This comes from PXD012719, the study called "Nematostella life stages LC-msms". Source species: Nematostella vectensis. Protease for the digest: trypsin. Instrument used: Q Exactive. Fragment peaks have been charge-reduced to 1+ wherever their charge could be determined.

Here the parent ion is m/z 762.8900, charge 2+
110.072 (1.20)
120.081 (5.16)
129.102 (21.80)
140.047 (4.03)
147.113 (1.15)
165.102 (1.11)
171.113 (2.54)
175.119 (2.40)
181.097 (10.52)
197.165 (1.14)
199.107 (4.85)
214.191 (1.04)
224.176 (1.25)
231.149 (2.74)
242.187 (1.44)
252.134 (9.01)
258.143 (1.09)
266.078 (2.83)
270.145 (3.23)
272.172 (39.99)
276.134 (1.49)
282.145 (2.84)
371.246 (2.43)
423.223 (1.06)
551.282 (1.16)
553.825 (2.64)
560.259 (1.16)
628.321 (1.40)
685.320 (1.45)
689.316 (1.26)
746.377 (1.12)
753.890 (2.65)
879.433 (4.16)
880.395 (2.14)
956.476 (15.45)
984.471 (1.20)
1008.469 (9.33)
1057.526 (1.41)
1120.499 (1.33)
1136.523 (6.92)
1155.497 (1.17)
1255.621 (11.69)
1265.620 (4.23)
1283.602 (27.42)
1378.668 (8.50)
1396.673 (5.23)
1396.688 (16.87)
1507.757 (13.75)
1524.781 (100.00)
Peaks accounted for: 120.08 -> imm. F | 129.10 -> y(1)-H2O+ | 147.11 -> y(1)+ | 214.19 -> a(2)+ | 224.18 -> b(2)-H2O+ | 242.19 -> b(2)+ | 258.14 -> y(2)-H2O+ | 371.25 -> b(3)-H2O+ | 423.22 -> y(3)+ | 560.26 -> y(9)-NH3++ | 753.89 -> parent-H2O++ | 879.43 -> y(7)+ | 1008.47 -> y(8)+ | 1136.52 -> y(9)+ | 1283.60 -> y(10)+ | 1378.67 -> b(11)+ | 1396.69 -> y(11)+ | 1524.78 -> parent+
Peptide call: KLFQEDANRFEK (0.90)
Mods: none
Molecular formula: C68H105N19O21
Calculated monoisotopic mass: 1523.7732 Da
Error: -5.1 ppm
Share of listed intensity explained: 58%
Bonds covered: 7 of 11
From protein: Glucose-6-phosphate isomerase (NEMVEDRAFT_v1g189712, A7SGU1)
Protein positions: 28-39
Measured neutral mass: 1523.765 Da